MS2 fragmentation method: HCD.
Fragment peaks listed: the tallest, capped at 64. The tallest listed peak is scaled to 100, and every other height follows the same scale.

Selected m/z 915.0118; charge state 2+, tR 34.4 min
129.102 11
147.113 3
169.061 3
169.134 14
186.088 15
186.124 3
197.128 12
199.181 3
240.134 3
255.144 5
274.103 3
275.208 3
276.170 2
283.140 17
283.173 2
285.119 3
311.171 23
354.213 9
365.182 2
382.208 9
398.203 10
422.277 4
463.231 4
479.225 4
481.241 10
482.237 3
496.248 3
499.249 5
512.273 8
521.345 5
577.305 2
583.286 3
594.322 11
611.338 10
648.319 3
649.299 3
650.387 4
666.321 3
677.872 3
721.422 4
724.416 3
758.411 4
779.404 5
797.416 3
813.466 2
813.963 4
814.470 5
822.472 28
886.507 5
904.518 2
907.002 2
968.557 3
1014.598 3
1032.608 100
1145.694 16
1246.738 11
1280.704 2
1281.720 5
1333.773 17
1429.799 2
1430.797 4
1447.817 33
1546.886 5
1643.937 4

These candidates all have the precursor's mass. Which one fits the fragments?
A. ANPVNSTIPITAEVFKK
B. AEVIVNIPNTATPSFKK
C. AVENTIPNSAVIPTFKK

Candidate A.

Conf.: high, 99%
Marked peaks:
* 1032.608 = y9+
* 1447.817 = y13+
* 822.472 = y7+
* 311.171 = int(NPV)
* 283.140 = b3+
* 1333.773 = y12+
* 1145.694 = y10+
* 186.088 = b2+
* 169.134 = int(PV-CO)
* 197.128 = int(PV)
* 1246.738 = y11+
* 129.102 = y1-H2O+
* 398.203 = int(PVNS)
* 611.338 = int(PITAEV)
* 354.213 = a4+
* 382.208 = b4+
* 512.273 = int(PITAE)
* 255.144 = a3+
* 499.249 = int(PVNST)
* 1546.886 = y14+
* 521.345 = y4+
* 779.404 = b8-H2O+
* 814.470 = y15-NH3++ iso1
* 479.225 = b5-NH3+
* 422.277 = y3+
* 813.963 = y15-NH3++
* 1430.797 = y13-NH3+
* 1643.937 = y15+
* 650.387 = y5+
* 721.422 = y6+
* 496.248 = b5+
* 666.321 = b7-H2O+
* 275.208 = y2+
* 797.416 = b8+
* 724.416 = y13++
* 1014.598 = y9-H2O+
* 583.286 = b6+
* 169.061 = b2-NH3+
* 147.113 = y1+
* 365.182 = b4-NH3+
* 1429.799 = y13-H2O+
* 813.466 = y15-H2O++
* 276.170 = int(FK)